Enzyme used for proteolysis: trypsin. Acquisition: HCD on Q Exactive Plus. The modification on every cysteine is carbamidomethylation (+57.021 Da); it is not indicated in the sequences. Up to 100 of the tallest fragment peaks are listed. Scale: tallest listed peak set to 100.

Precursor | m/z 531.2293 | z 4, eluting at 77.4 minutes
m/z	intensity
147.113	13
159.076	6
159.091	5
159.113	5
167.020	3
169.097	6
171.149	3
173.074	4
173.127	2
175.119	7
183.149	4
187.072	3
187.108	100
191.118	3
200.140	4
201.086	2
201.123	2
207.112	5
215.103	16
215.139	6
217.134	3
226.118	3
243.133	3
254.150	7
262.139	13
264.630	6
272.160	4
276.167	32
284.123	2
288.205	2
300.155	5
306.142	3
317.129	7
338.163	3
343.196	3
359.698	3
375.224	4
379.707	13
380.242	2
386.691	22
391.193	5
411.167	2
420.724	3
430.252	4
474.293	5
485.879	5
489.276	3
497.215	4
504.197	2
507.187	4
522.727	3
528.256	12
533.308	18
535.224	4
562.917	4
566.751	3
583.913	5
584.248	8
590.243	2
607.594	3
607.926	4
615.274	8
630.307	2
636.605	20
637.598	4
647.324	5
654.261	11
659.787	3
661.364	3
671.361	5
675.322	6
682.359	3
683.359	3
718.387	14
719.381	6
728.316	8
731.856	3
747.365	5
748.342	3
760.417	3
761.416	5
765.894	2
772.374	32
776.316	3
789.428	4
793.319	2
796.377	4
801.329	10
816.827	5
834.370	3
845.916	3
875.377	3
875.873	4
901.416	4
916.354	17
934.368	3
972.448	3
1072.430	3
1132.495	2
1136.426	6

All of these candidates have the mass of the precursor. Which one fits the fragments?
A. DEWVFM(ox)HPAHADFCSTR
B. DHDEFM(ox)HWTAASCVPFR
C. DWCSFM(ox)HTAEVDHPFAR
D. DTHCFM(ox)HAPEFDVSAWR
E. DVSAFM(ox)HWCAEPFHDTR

E, peptide DVSAFM(ox)HWCAEPFHDTR. Matching b and y ions: 3 for A, 1 for B, 3 for C, 2 for D and 21 for E.

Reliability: 99%
Ion assignments:
int(SA)	159.076
immonium W	159.091
y1+	175.119
a2+	187.108
int(AE)	201.086
b2+	215.103
y4++	264.630
y2+	276.167
b3-H2O+	284.123
y5++	338.163
y6++	386.691
y3+	391.193
y11+++	485.879
int(PFHD)	497.215
y4+	528.256
y9++	566.751
y13+++	583.913
y13+++ isotope	584.248
y14+++	607.594
y14+++ isotope	607.926
y15+++	636.605
y10++	659.787
y5+	675.322
y11++	728.316
y6+	772.374
y12-NH3++	793.319
y13++	875.377
y13++ isotope	875.873
y7+	901.416
y8+	972.448
y9+	1132.495